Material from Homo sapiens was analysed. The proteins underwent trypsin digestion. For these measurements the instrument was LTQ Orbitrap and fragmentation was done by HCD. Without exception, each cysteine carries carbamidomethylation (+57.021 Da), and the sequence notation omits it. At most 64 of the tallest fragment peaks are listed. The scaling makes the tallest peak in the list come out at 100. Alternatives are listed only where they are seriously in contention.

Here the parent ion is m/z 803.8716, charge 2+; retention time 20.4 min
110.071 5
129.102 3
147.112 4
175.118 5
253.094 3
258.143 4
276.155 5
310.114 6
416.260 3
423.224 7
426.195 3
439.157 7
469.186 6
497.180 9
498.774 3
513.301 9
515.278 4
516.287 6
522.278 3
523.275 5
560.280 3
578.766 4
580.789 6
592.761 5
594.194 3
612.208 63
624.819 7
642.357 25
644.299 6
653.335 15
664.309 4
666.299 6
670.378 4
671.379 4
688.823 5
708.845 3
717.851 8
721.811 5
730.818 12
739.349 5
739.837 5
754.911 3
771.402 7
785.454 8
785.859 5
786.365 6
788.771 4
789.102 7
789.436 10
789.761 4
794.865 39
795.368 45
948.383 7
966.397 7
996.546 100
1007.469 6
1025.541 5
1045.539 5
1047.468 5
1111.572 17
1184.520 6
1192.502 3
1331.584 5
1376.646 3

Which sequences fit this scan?
* ETTDDSLREHFEK, confident, 99%

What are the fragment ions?
precursor-NH3²⁺: 795.368
precursor-H2O²⁺: 794.865
b(12)²⁺: 730.818
y(3): 423.224
b(10): 1184.520
y(9)²⁺: 580.789
b(11)²⁺: 666.299
imm(H): 110.071
y(8): 1045.539
y(11)²⁺: 688.823
b(11): 1331.584
b(9): 1047.468
b(12)-H2O²⁺: 721.811
y(12)²⁺: 739.349
y(8)²⁺: 523.275
y(2): 276.155
b(10)²⁺: 592.761
y(1): 147.112
y(2)-H2O: 258.143
y(4): 560.280
y(1)-H2O: 129.102
y(11): 1376.646

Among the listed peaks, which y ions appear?
y1, y2, y3, y4, y8, y9, y11 and y12.

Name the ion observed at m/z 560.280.
mz=560.280; ion=y(4); description=the last 4 residues (HFEK), charge 1+

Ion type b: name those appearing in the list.
b9, b10, b11 and b12.

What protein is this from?
Heterogeneous nuclear ribonucleoprotein A3 (HNRNPA3, P51991), residues 45 to 57.